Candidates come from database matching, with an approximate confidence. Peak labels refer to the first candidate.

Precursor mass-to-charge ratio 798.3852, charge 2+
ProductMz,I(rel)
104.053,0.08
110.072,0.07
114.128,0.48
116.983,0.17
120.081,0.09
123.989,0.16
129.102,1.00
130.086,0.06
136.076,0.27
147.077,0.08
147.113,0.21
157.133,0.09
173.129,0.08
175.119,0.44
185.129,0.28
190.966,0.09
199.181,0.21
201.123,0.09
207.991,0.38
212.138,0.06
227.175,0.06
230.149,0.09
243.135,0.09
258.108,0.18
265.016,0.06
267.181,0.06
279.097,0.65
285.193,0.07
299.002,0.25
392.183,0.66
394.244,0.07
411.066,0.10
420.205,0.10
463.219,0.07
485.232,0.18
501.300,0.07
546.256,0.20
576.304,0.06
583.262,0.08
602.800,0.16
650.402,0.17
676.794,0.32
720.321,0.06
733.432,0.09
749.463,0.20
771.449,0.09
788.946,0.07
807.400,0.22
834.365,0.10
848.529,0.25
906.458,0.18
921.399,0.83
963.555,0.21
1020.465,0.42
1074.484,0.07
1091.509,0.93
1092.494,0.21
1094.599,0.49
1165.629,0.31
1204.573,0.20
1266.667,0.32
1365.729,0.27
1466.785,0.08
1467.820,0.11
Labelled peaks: y1 at 175.119, y4 at 420.205, y5 at 583.262, y6 at 720.321, y7 at 834.365, y8 at 921.399, y9 at 1020.465, y10 at 1091.509, y10²⁺ at 546.256, y11 at 1204.573, y11²⁺ at 602.800, b2 at 279.097, b3 at 392.183, b5 at 576.304, y10-NH3 at 1074.484, imm M at 104.053, imm H at 110.072, imm Y at 136.076
Potential peptides:
1. YDLIAVSNHYGGMR [confident]
Mods: none; Error: -0.2 ppm; Explained intensity: 39%; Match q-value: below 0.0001; Protein match: Ubiquitin carboxyl-terminal hydrolase 11 (USP11, P51784); Taxon: Homo sapiens; Neutral mass: 1594.756 Da; Residues the ladder does not order: Y1-D2, G11-M13

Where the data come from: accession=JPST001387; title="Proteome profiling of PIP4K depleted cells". The sample analysed here came from Homo sapiens. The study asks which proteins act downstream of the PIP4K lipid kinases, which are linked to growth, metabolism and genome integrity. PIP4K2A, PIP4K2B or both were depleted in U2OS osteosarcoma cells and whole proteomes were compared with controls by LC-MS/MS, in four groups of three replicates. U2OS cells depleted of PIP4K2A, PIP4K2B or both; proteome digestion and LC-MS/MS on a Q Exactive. The sample was digested using trypsin. Acquired on Q Exactive.